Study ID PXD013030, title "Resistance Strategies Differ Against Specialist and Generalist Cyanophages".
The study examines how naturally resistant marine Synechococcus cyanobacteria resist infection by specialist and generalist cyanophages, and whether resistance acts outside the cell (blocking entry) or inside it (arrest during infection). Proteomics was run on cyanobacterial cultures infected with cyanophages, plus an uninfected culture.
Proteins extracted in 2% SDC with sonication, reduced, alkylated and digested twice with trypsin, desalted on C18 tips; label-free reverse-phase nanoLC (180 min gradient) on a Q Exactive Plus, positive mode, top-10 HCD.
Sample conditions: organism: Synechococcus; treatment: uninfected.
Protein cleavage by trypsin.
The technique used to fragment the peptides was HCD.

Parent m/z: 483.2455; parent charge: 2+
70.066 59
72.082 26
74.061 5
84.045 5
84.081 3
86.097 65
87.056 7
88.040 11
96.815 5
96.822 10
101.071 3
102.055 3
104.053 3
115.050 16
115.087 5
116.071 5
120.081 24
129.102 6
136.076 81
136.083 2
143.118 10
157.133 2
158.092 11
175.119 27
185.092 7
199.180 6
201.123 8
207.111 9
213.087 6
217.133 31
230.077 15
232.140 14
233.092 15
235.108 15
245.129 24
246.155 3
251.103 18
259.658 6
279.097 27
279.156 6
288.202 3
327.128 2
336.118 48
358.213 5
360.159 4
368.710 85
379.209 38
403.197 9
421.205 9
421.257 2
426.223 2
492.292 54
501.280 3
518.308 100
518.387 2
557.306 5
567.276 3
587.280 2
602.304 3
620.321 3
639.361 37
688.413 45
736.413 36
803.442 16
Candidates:
* GGDPFLFGR | very strong, 99%
Modifications: none | Formula: C45H64N12O12 | Monoisotopic mass: 964.4767 Da | Precursor error: -0.2 ppm | Backbone bonds with an ion: 7 of 8 | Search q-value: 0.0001
Fragment assignments:
70.066 59 immonium P
72.082 26 n/a
74.061 5 n/a
84.045 5 n/a
84.081 3 n/a
86.097 65 immonium L/I
87.056 7 a2
88.040 11 immonium D
96.815 5 n/a
96.822 10 n/a
101.071 3 n/a
102.055 3 n/a
104.053 3 n/a
115.050 16 b2
115.087 5 n/a
116.071 5 n/a
120.081 24 immonium F
129.102 6 n/a
136.076 81 n/a
136.083 2 n/a
143.118 10 n/a
157.133 2 n/a
158.092 11 y1-17
175.119 27 y1
185.092 7 int(DP-28)
199.180 6 n/a
201.123 8 n/a
207.111 9 n/a
213.087 6 int(DP)
217.133 31 int(PF-28)
230.077 15 b3
232.140 14 y2
233.092 15 n/a
235.108 15 n/a
245.129 24 int(PF)
246.155 3 n/a
251.103 18 n/a
259.658 6 n/a
279.097 27 n/a
279.156 6 n/a
288.202 3 n/a
327.128 2 b4
336.118 48 n/a
358.213 5 int(PFL)
360.159 4 n/a
368.710 85 y6^2+
379.209 38 y3
403.197 9 n/a
421.205 9 n/a
421.257 2 n/a
426.223 2 y7^2+
492.292 54 y4
501.280 3 n/a
518.308 100 n/a
518.387 2 n/a
557.306 5 n/a
567.276 3 n/a
587.280 2 b6
602.304 3 n/a
620.321 3 n/a
639.361 37 y5
688.413 45 n/a
736.413 36 y6
803.442 16 n/a